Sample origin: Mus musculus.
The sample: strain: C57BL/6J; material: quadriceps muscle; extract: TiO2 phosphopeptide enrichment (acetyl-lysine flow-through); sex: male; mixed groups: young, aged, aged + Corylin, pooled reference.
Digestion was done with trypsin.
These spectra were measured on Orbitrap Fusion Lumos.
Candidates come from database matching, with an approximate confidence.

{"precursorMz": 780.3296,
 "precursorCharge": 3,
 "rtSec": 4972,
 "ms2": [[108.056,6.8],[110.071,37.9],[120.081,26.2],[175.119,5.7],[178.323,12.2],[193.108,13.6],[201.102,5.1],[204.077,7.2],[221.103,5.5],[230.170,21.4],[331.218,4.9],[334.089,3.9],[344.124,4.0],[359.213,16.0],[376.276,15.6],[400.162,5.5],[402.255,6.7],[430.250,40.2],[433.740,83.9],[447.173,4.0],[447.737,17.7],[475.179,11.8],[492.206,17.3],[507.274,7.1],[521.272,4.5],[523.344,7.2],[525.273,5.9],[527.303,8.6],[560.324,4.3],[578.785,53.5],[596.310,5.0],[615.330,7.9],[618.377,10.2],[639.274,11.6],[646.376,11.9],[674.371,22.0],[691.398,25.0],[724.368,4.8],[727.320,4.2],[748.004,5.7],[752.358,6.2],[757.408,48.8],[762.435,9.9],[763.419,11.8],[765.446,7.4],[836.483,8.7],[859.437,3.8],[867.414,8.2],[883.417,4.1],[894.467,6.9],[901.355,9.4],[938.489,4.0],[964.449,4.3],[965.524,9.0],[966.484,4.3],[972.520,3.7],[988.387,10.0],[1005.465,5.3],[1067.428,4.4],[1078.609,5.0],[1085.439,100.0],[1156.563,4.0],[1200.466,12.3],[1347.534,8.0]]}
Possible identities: {"[TMT6plex]-EAPFT[Phospho]HFDPSC[Methylthio]LFPAC[Methylthio]R": "high"}
Precursor error: +1.0 ppm; Share of listed intensity explained: 62%; Protein: Carbonic anhydrase 3 (Ca3, P16015); Measured neutral mass: 2337.967 Da; Order not shown by the fragments: T5-H6, P14-C16
Fragment assignments: imm. H = 110.071; imm. F = 120.081; y1 = 175.119; intact tag = 230.170; a1 = 331.218; int PSC[Methylthio] = 334.089; b1 = 359.213; int HFD = 400.162; a2 = 402.255; b2 = 430.250; int PSC[Methylthio]L = 447.173; b6-H3PO4^2 = 447.737; y4-NH3 = 475.179; y4 = 492.206; b7-H3PO4^2 = 521.272; b3 = 527.303; b8-H3PO4^2 = 578.785; y5 = 639.274; a4 = 646.376; b4 = 674.371; y6 = 752.358; b5-H3PO4 = 757.408; b6-H3PO4 = 894.467; y7 = 901.355; y8 = 988.387; y9-H2O = 1067.428; y9 = 1085.439; b8-H3PO4 = 1156.563; y10 = 1200.466; y11 = 1347.534